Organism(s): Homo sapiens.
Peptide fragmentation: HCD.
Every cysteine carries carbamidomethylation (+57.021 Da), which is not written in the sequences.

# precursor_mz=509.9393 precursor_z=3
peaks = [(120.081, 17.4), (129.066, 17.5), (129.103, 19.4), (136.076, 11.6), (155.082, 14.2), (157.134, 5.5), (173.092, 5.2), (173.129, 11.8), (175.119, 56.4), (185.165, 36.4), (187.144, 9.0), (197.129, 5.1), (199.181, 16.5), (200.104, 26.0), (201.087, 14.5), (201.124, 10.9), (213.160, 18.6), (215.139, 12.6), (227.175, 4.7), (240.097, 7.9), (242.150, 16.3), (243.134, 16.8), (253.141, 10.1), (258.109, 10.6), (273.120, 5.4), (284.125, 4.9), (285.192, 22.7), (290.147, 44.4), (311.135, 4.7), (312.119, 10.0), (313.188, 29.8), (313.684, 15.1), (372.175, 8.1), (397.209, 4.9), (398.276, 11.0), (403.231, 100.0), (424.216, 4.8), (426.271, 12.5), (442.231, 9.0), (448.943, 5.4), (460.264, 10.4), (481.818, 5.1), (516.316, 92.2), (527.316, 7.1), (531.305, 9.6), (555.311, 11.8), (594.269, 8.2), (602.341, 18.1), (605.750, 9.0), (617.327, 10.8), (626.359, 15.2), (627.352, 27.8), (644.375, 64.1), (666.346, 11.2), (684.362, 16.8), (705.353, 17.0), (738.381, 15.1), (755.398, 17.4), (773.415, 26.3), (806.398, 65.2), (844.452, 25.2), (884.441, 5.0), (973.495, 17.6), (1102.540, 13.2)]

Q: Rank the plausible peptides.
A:
1. AGALLEEAEQLLDR (confidence 0.99)

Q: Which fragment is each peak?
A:
m/z 175.119: y1
m/z 290.147: y2
m/z 403.231: y3
m/z 516.316: y4
m/z 644.375: y5
m/z 773.415: y6
m/z 844.452: y7
m/z 973.495: y8
m/z 1102.540: y9
m/z 129.066: b2
m/z 200.104: b3
m/z 313.188: b4
m/z 426.271: b5
m/z 555.311: b6
m/z 684.362: b7
m/z 755.398: b8
m/z 884.441: b9
m/z 273.120: y2-NH3
m/z 626.359: y5-H2O
m/z 627.352: y5-NH3
m/z 313.684: y5-H2O^2+
m/z 666.346: b7-H2O
m/z 285.192: a4
m/z 398.276: a5
m/z 527.316: a6
m/z 173.092: int EA-CO
m/z 199.181: int LL-CO
m/z 201.087: int EA
m/z 215.139: int LE-CO
m/z 227.175: int LL
m/z 240.097: int EQ-H2O
m/z 242.150: int QL
m/z 243.134: int LE
m/z 258.109: int EQ
m/z 372.175: int LEE
m/z 442.231: int AEQL

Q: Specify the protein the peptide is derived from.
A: T-complex protein 1 subunit epsilon (CCT5, P48643), residues 113 to 126.

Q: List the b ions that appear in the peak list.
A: b2, b3, b4, b5, b6, b7, b8 and b9.

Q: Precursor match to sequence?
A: With a calculated m/z of 509.9386, the error comes to +1.3 ppm.